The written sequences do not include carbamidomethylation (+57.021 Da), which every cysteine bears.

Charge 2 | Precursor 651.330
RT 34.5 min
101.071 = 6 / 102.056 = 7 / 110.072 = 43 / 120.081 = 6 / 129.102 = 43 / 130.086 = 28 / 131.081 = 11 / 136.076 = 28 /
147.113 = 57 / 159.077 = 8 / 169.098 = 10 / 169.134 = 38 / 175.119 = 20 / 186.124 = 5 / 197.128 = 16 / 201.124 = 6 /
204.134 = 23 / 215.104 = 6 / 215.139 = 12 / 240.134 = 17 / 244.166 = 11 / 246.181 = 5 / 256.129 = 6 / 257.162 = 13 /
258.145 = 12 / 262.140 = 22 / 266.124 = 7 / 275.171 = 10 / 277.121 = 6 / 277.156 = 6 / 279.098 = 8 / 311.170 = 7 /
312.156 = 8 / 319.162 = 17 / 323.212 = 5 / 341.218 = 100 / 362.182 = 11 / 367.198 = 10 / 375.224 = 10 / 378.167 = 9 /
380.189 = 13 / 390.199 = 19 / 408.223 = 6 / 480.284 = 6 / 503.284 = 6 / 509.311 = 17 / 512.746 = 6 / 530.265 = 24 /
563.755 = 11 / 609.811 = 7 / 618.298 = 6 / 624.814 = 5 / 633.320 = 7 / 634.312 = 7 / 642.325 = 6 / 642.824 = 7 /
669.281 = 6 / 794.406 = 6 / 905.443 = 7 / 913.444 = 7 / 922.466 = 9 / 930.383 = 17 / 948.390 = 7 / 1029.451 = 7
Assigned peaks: 101.071 imm Q, 102.056 a1, 110.072 imm H, 129.102 y1-H2O, 130.086 y1-NH3, 136.076 imm Y, 147.113 y1, 215.139 a2, 262.140 y2, 319.162 y3, 362.182 b3-H2O, 380.189 b3, 390.199 y4, 503.284 y5, 530.265 y9++, 618.298 b5-H2O, 642.325 precursor-H2O++, 642.824 precursor-H2O++ isotope, 794.406 y7, 905.443 y8-NH3, 922.466 y8
First choice: ELHQQYLAGDK
Assignment confidence: confident
Elemental formula: C57H88N16O19 | Explained intensity: 42% | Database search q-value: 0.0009 | Protein: Fatty-acid and retinol-binding protein 2 (far-2, P34383) | Species: Caenorhabditis elegans

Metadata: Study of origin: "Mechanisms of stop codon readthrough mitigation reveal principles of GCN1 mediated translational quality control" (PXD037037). The study's record names Caenorhabditis elegans and Homo sapiens. Protease used: trypsin. Spectra were acquired by HCD fragmentation; the instrument was Q Exactive HF.